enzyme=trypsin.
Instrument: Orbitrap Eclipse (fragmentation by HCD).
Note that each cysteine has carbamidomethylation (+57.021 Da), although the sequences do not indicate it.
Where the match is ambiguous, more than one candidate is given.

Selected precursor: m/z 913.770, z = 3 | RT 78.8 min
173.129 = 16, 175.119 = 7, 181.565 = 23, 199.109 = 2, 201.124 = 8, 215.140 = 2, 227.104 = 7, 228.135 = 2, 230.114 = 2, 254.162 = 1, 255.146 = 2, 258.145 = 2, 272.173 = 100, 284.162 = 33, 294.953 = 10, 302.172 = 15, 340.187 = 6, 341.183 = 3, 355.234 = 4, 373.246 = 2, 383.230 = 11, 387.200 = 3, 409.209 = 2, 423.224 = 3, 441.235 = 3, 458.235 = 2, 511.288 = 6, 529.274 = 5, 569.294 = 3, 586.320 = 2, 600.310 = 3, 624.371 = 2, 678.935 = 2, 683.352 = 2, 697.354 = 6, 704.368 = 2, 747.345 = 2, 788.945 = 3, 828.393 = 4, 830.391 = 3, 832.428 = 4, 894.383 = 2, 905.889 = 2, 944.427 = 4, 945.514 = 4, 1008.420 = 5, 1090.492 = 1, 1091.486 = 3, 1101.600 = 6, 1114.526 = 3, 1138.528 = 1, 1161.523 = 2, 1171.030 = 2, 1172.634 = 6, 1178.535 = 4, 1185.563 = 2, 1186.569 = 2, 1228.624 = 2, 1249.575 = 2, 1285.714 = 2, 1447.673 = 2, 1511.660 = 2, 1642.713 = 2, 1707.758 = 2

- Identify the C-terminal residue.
  R = arginine.

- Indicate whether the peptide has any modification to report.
  Yes, it has acetylation on K15, oxidation on M17 and oxidation on M18.

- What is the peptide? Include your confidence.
  SLTVPELTQQMFDAK(ac)NM(ox)M(ox)AAADPR
Match confidence: very strong
Other candidates: none close

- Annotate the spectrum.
  a2+ at 173.129, y1+ at 175.119, PE-CO internal at 199.109, b2+ at 201.124, LT internal at 215.140, PE internal at 227.104, TQ internal at 230.114, y2-H2O+ at 254.162, y2-NH3+ at 255.146, y2+ at 272.173, b3-H2O+ at 284.162, b3+ at 302.172, PEL internal at 340.187, b4-H2O+ at 383.230, y3+ at 387.200, PELT internal at 441.235, y4+ at 458.235, y5+ at 529.274, PELTQ internal at 569.294, y6+ at 600.310, y7-CH4SO+ at 683.352, PELTQQ internal at 697.354, y7+ at 747.345, y8+ at 894.383, y9-CH4SO+ at 944.427, y9+ at 1008.420, y10-CH4SO+ at 1114.526, y10+ at 1178.535, y11-CH4SO+ at 1185.563, y11-CH4SO+ M+1 at 1186.569, b11+ at 1228.624, y11+ at 1249.575, y13-CH4SO+ at 1447.673, y13+ at 1511.660, y14+ at 1642.713